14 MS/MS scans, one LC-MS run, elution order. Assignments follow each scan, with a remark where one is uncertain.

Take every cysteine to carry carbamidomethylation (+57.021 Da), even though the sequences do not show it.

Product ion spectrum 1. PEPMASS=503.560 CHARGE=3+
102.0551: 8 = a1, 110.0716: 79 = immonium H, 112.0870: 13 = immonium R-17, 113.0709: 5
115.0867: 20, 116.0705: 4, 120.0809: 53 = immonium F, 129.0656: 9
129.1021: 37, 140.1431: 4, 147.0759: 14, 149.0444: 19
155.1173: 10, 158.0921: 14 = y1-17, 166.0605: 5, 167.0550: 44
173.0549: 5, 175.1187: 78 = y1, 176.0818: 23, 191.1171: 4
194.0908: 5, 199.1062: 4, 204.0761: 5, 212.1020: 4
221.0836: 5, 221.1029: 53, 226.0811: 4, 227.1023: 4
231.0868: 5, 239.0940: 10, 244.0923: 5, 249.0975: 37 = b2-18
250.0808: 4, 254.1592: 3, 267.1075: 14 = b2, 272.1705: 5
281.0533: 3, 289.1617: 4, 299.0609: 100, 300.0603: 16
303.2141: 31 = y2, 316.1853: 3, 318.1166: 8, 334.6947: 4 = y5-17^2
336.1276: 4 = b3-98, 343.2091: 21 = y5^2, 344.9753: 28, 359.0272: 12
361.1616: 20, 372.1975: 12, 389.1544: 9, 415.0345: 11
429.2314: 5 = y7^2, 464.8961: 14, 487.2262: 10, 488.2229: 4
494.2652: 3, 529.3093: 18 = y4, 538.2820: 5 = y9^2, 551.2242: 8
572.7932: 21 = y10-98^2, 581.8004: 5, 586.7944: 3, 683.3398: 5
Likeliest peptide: EHS[+79.9663]AFGDRPEKR [0.99]

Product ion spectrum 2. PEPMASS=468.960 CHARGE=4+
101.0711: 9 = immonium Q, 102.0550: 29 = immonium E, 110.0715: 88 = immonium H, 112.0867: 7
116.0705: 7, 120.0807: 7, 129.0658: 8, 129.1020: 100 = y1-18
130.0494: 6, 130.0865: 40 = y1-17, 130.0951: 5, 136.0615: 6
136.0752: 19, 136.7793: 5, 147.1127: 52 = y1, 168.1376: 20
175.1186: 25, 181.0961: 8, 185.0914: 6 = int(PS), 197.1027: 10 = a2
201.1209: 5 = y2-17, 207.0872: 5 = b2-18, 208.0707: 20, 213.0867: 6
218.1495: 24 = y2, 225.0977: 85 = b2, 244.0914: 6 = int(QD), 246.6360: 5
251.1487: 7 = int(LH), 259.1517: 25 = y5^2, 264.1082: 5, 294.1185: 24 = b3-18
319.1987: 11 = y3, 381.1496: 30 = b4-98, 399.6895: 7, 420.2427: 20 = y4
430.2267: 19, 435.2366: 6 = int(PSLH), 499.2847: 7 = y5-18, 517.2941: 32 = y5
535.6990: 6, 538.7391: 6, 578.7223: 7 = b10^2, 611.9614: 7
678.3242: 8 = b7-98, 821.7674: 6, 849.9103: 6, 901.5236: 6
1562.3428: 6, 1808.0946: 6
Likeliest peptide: SHSS[+79.9663]PSLHQDEAPTTAK [0.50] / SHS[+79.9663]SPSLHQDEAPTTAK [0.35] / SHSSPS[+79.9663]LHQDEAPTTAK [0.10]
The peaks do not settle the modification site.

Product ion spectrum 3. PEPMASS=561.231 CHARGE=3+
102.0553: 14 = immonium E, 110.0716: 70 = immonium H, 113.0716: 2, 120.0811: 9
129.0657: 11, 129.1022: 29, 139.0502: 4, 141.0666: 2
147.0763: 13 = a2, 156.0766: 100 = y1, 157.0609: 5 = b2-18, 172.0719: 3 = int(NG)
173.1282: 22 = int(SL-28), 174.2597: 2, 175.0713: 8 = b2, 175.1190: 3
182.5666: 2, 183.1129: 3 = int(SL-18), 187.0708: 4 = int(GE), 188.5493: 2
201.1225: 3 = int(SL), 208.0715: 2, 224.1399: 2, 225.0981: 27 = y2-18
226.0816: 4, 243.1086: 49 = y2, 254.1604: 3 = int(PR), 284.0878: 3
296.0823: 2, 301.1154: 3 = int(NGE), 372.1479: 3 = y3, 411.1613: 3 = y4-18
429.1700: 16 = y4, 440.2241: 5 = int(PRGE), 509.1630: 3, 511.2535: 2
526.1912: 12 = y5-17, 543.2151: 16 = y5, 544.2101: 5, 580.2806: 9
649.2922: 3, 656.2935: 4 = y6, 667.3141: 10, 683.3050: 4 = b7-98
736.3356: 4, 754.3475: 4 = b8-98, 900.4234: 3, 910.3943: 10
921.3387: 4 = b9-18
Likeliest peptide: SSS[+79.9663]PRGEASSLNGESH [0.75] / SS[+79.9663]SPRGEASSLNGESH [0.10] / S[+79.9663]SSPRGEASSLNGESH [0.10]
The peaks do not settle the modification site.

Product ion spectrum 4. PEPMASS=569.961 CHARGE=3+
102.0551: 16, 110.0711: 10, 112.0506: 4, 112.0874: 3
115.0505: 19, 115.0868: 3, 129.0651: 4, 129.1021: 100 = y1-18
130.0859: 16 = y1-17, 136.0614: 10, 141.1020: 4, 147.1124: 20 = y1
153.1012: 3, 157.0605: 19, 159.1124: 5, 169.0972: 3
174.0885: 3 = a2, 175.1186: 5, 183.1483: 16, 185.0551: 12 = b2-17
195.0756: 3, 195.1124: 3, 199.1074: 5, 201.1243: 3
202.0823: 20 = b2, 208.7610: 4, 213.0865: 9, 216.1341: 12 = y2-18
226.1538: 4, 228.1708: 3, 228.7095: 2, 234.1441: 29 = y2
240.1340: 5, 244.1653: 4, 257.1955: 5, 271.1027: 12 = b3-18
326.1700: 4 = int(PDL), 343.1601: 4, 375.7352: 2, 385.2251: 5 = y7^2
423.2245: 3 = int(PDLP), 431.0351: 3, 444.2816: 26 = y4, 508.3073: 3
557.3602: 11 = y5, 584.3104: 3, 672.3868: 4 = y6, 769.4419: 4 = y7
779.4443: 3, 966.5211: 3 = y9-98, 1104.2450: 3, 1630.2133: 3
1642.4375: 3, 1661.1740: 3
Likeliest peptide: SNSVKKS[+79.9663]QPDLPISK [0.75] / SNS[+79.9663]VKKSQPDLPISK [0.20]
The peaks do not settle the modification site.

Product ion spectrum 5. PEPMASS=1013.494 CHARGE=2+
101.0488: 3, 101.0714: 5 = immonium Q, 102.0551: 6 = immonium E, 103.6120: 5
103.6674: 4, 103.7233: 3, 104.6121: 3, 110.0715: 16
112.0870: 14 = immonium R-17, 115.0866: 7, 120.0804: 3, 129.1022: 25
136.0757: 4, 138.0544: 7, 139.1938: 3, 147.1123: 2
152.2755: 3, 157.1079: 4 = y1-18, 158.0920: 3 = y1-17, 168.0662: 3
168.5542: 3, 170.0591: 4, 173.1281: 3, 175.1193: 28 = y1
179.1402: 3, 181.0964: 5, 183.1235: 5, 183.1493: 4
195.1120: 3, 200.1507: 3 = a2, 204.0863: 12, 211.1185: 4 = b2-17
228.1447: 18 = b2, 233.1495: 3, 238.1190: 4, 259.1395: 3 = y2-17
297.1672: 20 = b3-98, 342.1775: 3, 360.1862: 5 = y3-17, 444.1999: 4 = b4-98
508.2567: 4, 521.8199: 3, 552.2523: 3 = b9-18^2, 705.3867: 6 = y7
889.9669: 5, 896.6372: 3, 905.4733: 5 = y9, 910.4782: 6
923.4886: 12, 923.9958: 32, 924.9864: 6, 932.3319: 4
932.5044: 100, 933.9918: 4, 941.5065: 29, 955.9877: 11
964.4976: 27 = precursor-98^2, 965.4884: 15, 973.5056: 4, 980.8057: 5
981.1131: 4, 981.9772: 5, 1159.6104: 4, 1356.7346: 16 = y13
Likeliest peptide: RAS[+79.9663]M[+15.9949]QPIQIAEGTGITTR [0.90]

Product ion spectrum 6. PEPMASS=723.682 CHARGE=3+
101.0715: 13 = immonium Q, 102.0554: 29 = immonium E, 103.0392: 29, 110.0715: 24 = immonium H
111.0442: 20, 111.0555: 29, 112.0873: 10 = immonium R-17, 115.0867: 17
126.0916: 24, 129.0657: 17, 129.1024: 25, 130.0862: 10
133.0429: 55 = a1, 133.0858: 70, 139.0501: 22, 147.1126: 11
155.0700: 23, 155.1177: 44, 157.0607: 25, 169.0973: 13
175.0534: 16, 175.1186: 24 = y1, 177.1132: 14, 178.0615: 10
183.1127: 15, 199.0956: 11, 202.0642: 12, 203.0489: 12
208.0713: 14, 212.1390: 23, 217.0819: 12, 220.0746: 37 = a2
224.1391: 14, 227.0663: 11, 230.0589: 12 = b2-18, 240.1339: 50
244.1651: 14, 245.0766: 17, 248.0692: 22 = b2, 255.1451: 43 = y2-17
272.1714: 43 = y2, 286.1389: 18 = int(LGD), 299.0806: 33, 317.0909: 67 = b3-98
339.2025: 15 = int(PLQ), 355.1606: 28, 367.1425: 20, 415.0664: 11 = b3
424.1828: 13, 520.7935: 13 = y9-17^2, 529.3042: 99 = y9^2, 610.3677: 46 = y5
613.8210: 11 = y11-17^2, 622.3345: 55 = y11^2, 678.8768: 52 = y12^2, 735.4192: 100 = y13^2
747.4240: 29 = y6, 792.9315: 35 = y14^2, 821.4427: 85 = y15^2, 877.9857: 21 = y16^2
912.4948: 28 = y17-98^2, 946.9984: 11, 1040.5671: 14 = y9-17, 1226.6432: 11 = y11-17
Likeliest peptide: CSS[+79.9663]LGDLLGEGPRHPLQPR [0.98]

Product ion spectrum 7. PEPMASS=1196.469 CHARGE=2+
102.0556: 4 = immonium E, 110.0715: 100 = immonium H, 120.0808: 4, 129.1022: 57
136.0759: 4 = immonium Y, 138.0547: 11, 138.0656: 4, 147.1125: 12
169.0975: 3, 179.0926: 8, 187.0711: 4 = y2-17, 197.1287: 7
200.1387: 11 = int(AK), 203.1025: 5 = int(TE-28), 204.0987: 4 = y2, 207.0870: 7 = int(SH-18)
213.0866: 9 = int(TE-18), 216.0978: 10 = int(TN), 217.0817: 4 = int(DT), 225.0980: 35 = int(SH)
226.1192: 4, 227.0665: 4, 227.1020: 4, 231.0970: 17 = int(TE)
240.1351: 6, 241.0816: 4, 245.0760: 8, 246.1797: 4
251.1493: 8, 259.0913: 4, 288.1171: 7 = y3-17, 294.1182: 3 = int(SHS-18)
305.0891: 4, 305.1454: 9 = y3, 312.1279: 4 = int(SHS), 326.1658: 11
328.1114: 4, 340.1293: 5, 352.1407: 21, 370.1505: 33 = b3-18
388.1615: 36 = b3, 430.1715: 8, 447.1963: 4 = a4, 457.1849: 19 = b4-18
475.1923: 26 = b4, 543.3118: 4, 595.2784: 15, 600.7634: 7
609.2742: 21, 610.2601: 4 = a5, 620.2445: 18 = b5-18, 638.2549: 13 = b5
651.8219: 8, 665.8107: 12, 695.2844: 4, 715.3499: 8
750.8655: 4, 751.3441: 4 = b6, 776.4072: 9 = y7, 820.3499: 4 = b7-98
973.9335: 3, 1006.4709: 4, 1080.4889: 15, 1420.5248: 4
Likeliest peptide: YSHSYLS[+79.9663]DS[+79.9663]DTEAKLTETNA [0.45] / YSHSYLS[+79.9663]DSDT[+79.9663]EAKLTETNA [0.25] / YSHSYLSDS[+79.9663]DT[+79.9663]EAKLTETNA [0.10]
The peaks do not settle the modification site.

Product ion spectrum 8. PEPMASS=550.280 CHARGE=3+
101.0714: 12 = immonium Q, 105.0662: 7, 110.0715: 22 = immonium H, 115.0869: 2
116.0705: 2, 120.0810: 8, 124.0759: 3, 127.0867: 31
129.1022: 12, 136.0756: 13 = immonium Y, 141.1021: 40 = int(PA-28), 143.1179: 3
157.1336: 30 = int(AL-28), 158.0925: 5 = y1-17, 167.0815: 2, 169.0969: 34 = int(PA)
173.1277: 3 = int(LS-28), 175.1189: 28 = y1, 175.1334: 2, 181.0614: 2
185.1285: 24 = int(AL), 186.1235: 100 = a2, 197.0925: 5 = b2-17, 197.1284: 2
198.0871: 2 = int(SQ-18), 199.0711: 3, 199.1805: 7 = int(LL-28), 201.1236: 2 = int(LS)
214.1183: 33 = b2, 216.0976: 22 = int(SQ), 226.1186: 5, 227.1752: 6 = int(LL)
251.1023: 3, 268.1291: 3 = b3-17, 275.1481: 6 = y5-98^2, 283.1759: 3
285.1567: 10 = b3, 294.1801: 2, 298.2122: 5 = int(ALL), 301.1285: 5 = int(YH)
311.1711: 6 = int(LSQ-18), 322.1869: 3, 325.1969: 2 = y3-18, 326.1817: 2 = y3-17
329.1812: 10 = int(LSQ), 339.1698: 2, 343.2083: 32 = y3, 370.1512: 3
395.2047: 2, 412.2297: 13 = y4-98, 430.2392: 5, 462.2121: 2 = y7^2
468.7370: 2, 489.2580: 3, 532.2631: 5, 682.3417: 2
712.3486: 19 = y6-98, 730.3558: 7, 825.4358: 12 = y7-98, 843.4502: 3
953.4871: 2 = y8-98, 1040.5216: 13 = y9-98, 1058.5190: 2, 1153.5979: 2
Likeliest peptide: NVALLSQLYHS[+79.9663]PAR [0.99]

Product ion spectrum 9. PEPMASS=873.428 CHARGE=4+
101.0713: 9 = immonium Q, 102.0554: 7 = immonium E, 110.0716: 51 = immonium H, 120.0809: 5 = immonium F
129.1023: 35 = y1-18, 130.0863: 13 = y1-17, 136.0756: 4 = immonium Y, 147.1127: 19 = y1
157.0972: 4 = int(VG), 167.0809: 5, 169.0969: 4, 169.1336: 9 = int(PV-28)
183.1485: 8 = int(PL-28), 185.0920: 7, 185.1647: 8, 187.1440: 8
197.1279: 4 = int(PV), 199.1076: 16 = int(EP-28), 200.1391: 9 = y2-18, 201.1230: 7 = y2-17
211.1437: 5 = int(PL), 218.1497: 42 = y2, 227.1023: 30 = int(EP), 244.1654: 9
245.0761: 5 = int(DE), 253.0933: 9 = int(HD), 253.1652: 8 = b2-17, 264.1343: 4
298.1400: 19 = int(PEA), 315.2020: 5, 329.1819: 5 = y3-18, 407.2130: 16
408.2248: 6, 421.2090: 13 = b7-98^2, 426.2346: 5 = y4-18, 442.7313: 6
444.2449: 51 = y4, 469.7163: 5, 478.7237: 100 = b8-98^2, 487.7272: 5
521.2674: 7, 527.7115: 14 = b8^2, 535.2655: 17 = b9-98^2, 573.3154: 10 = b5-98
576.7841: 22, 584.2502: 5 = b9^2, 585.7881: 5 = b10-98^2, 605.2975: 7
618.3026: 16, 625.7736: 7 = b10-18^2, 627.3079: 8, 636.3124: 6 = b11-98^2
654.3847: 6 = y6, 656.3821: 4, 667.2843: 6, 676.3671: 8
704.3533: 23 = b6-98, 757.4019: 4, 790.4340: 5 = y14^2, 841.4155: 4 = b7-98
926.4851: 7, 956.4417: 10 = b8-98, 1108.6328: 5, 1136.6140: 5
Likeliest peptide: LRSFS[+79.9663]MHDLTTIQGDEPVGQRPYQPLPEAK [0.65] / LRS[+79.9663]FSMHDLTTIQGDEPVGQRPYQPLPEAK [0.20]
The peaks do not settle the modification site.

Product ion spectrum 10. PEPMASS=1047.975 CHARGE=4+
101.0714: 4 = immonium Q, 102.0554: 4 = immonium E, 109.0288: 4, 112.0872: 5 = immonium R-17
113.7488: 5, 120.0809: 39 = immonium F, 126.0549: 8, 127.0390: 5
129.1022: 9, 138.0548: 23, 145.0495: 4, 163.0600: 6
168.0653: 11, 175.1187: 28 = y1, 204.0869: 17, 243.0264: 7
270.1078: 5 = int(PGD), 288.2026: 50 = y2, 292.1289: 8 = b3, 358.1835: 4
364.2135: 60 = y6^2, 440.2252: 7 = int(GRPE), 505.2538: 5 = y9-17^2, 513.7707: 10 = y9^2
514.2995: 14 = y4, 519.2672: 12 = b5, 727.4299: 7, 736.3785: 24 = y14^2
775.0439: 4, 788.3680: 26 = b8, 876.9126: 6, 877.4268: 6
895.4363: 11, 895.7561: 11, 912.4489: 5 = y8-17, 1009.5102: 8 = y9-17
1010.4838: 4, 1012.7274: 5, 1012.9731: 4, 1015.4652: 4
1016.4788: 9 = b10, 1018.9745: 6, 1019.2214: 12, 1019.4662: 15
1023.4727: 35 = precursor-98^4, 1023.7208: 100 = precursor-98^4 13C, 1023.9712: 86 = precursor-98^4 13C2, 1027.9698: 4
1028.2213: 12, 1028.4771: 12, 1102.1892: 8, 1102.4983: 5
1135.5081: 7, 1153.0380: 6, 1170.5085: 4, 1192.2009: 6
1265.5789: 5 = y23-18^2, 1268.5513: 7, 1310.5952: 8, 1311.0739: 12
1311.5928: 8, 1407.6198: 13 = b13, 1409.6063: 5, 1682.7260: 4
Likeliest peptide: SGFARPGDVEFEDFSQPMNRAPS[+79.9663]DSSLGTPSDGRPELR [0.50] / SGFARPGDVEFEDFS[+79.9663]QPMNRAPSDSSLGTPSDGRPELR [0.40]
The peaks do not settle the modification site.

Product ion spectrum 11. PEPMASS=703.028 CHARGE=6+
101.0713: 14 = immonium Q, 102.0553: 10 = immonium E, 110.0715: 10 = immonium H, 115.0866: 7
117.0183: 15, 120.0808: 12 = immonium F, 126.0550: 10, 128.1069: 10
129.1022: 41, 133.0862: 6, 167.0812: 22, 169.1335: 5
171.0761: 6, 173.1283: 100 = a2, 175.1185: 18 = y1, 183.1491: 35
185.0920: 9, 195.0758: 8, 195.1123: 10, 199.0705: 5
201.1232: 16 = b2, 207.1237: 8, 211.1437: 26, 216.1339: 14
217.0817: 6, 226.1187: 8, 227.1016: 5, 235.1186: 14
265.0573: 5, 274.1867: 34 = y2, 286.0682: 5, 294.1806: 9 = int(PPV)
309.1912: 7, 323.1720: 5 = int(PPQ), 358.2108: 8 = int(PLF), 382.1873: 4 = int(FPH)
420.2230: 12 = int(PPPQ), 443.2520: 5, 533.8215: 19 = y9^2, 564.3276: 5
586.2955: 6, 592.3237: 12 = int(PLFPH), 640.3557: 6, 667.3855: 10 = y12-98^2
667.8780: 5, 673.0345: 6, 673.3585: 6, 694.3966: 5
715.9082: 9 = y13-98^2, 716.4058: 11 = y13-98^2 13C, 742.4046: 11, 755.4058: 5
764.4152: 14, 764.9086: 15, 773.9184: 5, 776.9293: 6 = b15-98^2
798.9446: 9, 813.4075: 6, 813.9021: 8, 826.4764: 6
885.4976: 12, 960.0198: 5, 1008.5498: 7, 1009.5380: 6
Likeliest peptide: TVPLFPHPPVPS[+79.9663]LSTSESKPPPQPSPPTS[+79.9663]PVRTPLEVR [0.15] / TVPLFPHPPVPSLSTSESKPPPQPS[+79.9663]PPTS[+79.9663]PVRTPLEVR [0.10] / TVPLFPHPPVPSLS[+79.9663]TSESKPPPQPSPPTS[+79.9663]PVRTPLEVR [0.10] / TVPLFPHPPVPSLSTSES[+79.9663]KPPPQPSPPTS[+79.9663]PVRTPLEVR [0.05]
The peaks do not settle the modification site.

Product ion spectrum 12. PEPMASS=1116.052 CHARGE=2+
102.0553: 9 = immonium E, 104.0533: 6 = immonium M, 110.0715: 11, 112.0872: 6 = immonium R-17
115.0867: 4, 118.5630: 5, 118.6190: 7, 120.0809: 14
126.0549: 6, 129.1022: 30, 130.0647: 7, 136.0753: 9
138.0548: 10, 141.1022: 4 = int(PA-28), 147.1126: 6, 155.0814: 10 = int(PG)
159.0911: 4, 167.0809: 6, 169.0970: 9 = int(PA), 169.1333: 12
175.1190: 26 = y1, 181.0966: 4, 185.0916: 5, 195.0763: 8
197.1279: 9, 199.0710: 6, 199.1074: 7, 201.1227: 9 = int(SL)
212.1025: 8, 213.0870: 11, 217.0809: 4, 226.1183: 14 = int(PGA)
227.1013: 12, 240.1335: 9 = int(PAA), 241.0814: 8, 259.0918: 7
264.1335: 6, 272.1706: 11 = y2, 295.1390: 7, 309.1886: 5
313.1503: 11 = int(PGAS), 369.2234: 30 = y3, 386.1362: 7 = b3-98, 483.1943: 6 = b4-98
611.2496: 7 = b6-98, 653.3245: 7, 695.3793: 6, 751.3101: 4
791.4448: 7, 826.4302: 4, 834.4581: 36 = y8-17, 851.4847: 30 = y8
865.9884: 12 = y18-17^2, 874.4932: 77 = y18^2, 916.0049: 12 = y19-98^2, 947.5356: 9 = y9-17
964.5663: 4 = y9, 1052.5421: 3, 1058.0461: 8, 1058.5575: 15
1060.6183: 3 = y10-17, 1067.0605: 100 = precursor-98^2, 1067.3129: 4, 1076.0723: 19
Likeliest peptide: [+42.0106]-MET[+79.9663]PGASASSLLLPAASRPPR [0.85]

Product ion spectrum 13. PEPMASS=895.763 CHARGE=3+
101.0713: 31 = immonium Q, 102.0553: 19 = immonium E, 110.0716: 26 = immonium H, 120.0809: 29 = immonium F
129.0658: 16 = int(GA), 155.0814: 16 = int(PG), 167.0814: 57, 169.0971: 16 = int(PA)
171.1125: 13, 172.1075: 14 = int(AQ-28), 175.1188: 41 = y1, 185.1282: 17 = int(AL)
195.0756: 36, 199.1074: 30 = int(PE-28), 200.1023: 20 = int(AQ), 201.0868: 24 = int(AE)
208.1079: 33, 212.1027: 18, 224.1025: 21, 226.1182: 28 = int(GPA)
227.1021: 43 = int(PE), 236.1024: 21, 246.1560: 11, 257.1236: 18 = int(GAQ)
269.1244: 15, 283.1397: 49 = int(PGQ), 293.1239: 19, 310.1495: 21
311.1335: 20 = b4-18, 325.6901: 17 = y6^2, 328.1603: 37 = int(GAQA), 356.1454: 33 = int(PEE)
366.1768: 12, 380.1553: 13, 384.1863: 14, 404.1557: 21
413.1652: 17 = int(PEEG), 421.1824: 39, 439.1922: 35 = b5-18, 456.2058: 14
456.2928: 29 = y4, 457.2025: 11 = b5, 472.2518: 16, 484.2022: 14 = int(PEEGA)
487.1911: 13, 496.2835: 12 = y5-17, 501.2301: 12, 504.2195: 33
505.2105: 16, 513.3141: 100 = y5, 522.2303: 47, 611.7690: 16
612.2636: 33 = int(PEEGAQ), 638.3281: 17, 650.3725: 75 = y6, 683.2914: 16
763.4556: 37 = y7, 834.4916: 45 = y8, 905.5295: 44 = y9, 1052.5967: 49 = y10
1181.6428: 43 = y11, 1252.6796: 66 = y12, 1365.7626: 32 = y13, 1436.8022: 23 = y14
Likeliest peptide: SSPGQT[+79.9663]PEEGAQALAEFAALHGPALR [0.50] / SS[+79.9663]PGQTPEEGAQALAEFAALHGPALR [0.40] / S[+79.9663]SPGQTPEEGAQALAEFAALHGPALR [0.05]
The peaks do not settle the modification site.

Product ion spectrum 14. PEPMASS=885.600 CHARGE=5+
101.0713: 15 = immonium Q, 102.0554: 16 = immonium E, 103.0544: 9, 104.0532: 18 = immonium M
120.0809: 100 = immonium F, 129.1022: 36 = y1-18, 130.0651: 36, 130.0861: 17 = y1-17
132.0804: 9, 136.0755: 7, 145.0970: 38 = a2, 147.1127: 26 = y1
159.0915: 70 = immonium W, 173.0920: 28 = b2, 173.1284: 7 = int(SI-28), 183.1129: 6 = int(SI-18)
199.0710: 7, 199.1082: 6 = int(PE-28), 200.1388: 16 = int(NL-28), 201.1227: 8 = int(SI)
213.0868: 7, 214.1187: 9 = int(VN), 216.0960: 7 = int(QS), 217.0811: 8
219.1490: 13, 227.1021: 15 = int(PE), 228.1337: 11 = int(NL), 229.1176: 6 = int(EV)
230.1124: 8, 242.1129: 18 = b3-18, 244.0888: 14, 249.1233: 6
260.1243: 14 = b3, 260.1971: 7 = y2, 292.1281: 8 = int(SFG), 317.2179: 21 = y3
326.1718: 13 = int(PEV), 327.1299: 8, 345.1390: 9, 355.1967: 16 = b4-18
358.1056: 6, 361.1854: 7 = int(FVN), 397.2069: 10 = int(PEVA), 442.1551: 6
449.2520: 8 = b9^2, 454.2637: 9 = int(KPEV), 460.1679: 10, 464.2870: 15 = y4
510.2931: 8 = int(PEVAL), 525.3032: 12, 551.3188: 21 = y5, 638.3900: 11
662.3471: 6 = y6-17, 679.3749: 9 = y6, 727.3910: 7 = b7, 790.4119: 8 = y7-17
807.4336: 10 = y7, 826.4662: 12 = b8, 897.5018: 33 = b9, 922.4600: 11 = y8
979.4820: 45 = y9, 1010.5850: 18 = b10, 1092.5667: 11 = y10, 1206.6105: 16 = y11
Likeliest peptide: TASIKPEVALLDT[+79.9663]QDMENMSDDDGWEFVNLGDQQSFGIK [0.55] / TASIKPEVALLDTQDMENMS[+79.9663]DDDGWEFVNLGDQQSFGIK [0.35]
The peaks do not settle the modification site.

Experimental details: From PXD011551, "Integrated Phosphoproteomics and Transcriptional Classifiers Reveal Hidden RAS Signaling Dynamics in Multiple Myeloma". Sample: Homo sapiens. The proteins underwent trypsin digestion. How were the spectra acquired? On Q Exactive Plus, using HCD.